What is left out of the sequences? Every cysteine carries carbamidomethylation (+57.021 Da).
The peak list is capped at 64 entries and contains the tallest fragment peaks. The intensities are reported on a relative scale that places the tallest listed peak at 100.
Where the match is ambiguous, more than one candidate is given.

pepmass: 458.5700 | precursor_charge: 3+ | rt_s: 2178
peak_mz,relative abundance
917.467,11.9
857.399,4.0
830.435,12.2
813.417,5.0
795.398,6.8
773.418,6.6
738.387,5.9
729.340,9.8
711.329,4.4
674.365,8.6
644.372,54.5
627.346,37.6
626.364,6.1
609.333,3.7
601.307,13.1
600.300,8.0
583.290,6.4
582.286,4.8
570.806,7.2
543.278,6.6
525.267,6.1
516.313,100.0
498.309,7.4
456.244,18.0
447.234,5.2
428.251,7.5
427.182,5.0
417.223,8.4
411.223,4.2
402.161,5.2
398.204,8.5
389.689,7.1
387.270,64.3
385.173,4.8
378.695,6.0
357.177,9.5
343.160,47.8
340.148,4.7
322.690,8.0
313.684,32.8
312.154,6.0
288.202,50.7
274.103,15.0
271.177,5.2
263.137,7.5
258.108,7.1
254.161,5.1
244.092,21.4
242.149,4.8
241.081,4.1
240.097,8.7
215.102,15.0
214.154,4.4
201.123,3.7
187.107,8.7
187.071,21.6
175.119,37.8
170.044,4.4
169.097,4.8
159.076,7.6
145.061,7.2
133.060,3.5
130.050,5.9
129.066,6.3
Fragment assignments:
y1 175.119
y2 288.202
y3 387.270
y4 516.313
y5 644.372
y5²⁺ 322.690
y6 773.418
y7 830.435
y8 917.467
b2 215.102
b3 343.160
b4 456.244
b5 543.278
b6 600.300
b7 729.340
b8 857.399
y2-NH3 271.177
y5-H2O 626.364
y5-NH3 627.346
y5-H2O²⁺ 313.684
y6-NH3²⁺ 378.695
y10-H2O²⁺ 570.806
b5-H2O 525.267
b6-H2O 582.286
b7-H2O 711.329
a2 187.107
a4 428.251
SG internal 145.061
GE-CO internal 159.076
GE internal 187.071
LS internal 201.123
QL-CO internal 214.154
EQ-H2O internal 240.097
QL internal 242.149
DQ internal 244.092
EQ internal 258.108
SGE internal 274.103
DQL internal 357.177
SGEQ internal 402.161
b6-H2O iso1 583.290
b6 iso1 601.307
Potential peptides:
* VDQLSGEQEVLR isolated at M+1: good, 90%
Elemental formula: C57H97N17O22; Calculated mass: 1371.6994 Da; Matched intensity: 84%; From protein: C-Jun-amino-terminal kinase-interacting protein 3 (MAPK8IP3, Q9UPT6); Precursor neutral mass: 1372.688 Da (M+1 peak); Order not shown by the fragments: V1-D2

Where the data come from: The sample is from Homo sapiens. Proteolysis was carried out with trypsin. Which fragmentation method? HCD.